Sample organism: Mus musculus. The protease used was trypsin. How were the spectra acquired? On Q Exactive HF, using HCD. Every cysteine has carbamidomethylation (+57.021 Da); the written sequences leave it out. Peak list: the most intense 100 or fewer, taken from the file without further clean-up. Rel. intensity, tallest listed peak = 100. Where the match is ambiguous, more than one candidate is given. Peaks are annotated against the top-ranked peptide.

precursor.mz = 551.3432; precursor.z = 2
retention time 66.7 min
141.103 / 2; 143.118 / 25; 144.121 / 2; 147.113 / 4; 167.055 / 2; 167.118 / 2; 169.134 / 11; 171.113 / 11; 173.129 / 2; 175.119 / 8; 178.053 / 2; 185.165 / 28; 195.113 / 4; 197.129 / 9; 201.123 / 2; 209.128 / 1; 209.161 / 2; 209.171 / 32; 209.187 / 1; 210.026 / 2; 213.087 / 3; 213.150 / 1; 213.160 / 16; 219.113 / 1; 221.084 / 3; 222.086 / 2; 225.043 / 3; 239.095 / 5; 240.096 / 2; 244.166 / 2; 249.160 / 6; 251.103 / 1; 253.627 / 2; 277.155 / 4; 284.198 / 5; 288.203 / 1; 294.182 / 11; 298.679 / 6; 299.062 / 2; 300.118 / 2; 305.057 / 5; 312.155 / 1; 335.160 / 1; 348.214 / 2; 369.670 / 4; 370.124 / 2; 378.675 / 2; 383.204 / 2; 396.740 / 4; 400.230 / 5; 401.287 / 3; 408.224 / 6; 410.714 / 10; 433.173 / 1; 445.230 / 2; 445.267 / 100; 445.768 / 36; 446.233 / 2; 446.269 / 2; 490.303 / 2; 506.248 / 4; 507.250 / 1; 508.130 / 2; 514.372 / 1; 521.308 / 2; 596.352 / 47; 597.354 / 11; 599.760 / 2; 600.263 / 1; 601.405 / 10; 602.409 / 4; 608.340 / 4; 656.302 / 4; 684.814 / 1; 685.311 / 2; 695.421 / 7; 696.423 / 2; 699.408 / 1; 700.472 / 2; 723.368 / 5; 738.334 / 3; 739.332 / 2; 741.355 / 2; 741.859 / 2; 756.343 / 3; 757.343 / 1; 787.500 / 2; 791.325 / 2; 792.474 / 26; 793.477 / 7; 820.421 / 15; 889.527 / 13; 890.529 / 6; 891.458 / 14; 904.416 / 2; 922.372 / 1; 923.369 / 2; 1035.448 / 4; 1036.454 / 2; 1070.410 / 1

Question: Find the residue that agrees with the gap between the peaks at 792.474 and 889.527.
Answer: Observed difference: 97.053. Matching residue: proline (P). Residue mass: 97.053.

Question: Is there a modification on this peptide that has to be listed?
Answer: No.

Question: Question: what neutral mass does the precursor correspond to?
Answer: The neutral mass is 1100.672 Da, from (m/z − 1.00728) × 2.

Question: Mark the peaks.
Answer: 175.119 [y1 +R], 400.230 [y3 +PQ], 596.352 [y5 +PV], 298.679 [y5^2], 695.421 [y6 +V], 348.214 [y6^2], 792.474 [y7 +P], 396.740 [y7^2], 889.527 [y8 +P], 445.267 [y8^2], 213.160 [b2 +VL], 383.204 [y3-NH3], 185.165 [a2], 167.118 [PP-CO internal], 169.134 [PV-CO internal], 195.113 [PP internal], 197.129 [PV internal], 294.182 [PPV internal], 490.303 [PPVPV internal], 445.768 [y8^2+i], 446.269 [y8^2+2i], 597.354 [y5+i], 696.423 [y6+i], 793.477 [y7+i], 890.529 [y8+i]

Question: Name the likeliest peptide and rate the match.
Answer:
  VLPPVPVPQR	very high, 98%